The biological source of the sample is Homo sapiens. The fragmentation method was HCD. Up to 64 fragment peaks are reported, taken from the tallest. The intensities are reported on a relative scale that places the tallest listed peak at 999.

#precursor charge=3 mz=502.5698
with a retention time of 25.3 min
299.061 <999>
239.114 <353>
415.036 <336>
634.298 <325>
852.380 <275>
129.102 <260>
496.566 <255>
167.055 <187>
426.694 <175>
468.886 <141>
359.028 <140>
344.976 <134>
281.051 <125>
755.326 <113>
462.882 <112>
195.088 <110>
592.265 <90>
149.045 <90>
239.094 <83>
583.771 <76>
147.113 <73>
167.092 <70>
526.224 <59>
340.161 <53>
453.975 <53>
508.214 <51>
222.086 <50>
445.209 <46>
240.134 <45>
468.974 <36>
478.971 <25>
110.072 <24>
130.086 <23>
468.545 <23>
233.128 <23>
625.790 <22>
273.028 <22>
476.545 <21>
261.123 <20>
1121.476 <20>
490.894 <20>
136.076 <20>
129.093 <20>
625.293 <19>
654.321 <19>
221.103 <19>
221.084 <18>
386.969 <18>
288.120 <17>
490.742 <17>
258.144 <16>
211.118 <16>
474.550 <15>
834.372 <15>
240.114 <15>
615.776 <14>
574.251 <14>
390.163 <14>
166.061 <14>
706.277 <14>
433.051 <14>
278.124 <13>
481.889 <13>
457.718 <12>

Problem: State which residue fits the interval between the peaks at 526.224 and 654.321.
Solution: Measured gap 128.097 versus residue mass 128.095: a match to lysine (K).

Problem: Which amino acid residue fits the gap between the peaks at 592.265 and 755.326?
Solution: Delta = 163.061; match: tyrosine (Y) (residue mass 163.063).

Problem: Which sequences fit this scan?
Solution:
* THTGEKPYEC[+57.0215]RQ	0.90

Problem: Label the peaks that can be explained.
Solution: 110.072 = Imm-H, 136.076 = Imm-Y, 211.118 = a2, 221.103 = b2-H2O, 239.114 = b2, 288.120 = y4-NH3 2+, 340.161 = b3, 426.694 = y6 2+, 457.718 = b8 2+, 468.886 = y11 3+, 490.742 = y7 2+, 496.566 = p-H2O 3+, 508.214 = b5-H2O, 526.224 = b5, 574.251 = y4-H2O, 583.771 = y9 2+, 592.265 = y4, 625.293 = y10-H2O 2+, 625.790 = y10-NH3 2+, 634.298 = y10 2+, 654.321 = b6, 755.326 = y5, 834.372 = y6-H2O, 852.380 = y6